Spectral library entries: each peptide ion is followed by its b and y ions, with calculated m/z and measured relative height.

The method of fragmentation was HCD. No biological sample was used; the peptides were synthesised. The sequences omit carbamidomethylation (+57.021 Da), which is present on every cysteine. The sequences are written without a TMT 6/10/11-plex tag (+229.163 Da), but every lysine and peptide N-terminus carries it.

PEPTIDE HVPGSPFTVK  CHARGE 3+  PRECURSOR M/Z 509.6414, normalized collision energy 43
BEGIN PEAKS
(184.118) 1 [b1 2+]
(233.652) 2 [b2 2+]
(282.179) 2 [b3 2+]
(310.690) 8 [b4 2+]
(354.206) 4 [b5 2+]
(367.229) 98 [b1]
(376.276) 66 [y1]
(402.732) 2 [b6 2+]
(466.298) 100 [b2]
(475.344) 39 [y2]
(576.392) 50 [y3]
(620.372) 8 [b4]
(707.404) 11 [b5]
(723.460) 17 [y4]
(820.513) 5 [y5]
END PEAKS

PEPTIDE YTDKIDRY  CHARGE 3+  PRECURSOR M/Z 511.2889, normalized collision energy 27
BEGIN PEAKS
(182.081) 3 [y1]
(338.182) 34 [y2]
(393.234) 3 [b1]
(462.279) 40 [y5 2+]
(483.787) 14 [b4 2+]
(519.793) 3 [y6 2+]
(540.329) 21 [b5 2+]
(570.317) 8 [y7 2+]
(597.842) 100 [b6 2+]
(609.308) 27 [b3]
END PEAKS

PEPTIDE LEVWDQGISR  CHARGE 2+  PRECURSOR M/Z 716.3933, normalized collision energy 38
BEGIN PEAKS
(175.119) 30 [y1]
(262.151) 7 [y2]
(343.254) 27 [b1]
(375.235) 2 [y3]
(432.257) 7 [y4]
(472.297) 50 [b2]
(560.315) 100 [y5]
(571.365) 33 [b3]
(675.342) 7 [y6]
(757.445) 11 [b4]
(861.421) 9 [y7]
(872.472) 44 [b5]
(960.490) 12 [y8]
(1000.530) 5 [b6]
(1057.552) 15 [b7]
(1089.532) 13 [y9]
(1170.636) 2 [b8]
END PEAKS